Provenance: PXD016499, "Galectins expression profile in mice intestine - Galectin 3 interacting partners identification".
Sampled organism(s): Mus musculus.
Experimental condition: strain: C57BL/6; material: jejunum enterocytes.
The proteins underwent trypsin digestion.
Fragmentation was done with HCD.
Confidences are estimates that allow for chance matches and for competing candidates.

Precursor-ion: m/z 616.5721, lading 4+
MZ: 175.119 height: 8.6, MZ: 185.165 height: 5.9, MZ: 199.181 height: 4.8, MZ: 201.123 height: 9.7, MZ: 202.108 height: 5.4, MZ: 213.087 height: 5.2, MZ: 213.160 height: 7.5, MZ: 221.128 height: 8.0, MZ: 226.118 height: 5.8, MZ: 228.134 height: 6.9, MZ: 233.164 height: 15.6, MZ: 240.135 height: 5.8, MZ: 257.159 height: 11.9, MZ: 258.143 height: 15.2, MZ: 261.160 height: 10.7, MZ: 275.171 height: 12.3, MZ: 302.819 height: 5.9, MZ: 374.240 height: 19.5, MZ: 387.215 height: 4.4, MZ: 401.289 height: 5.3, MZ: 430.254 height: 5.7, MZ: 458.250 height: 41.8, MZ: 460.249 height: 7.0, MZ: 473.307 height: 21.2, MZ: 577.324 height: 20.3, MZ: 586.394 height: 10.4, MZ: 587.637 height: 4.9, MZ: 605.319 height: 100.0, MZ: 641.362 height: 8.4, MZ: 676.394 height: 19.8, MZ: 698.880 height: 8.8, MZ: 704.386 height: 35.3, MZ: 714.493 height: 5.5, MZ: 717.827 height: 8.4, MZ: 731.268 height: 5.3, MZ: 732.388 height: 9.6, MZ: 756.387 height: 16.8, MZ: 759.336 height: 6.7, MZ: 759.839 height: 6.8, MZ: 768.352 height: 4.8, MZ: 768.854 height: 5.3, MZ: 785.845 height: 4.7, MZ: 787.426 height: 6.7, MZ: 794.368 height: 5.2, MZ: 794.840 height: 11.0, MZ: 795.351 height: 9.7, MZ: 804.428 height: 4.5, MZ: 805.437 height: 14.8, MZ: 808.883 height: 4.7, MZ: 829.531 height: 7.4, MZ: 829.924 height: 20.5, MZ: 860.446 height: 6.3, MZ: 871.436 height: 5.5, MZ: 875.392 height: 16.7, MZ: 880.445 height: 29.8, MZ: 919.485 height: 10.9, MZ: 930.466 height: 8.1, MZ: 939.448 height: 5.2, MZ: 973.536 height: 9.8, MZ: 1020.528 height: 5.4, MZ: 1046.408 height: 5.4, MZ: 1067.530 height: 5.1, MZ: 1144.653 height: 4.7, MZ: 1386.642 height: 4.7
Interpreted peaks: 185.165: int(IV-28), 201.123: int(VT), 213.160: int(IV), 228.134: int(VQ), 257.159: y2-18, 258.143: y2-17, 275.171: y2, 374.240: y3, 387.215: b3, 430.254: a4, 458.250: b4, 473.307: y4, 577.324: a5, 586.394: y5, 605.319: b5, 641.362: y11(2+), 676.394: a6, 698.880: y12(2+), 704.386: b6, 714.493: y6, 717.827: b12(2+), 756.387: y13(2+), 759.336: b13-18(2+), 759.839: b13-17(2+), 768.352: b13(2+), 768.854: b13(2+)+i, 787.426: b7-18, 805.437: b7, 808.883: b14-18(2+), 829.924: y14(2+), 871.436: y15-18(2+), 875.392: b15(2+), 880.445: y15(2+), 939.448: b16(2+), 1067.530: b9, 1144.653: y10
Proposed sequence: [Delta:H(2)C(2)]-RGFAFVTFDDHDTVDKIVVQK (0.65)
Measured neutral mass: 2462.259 Da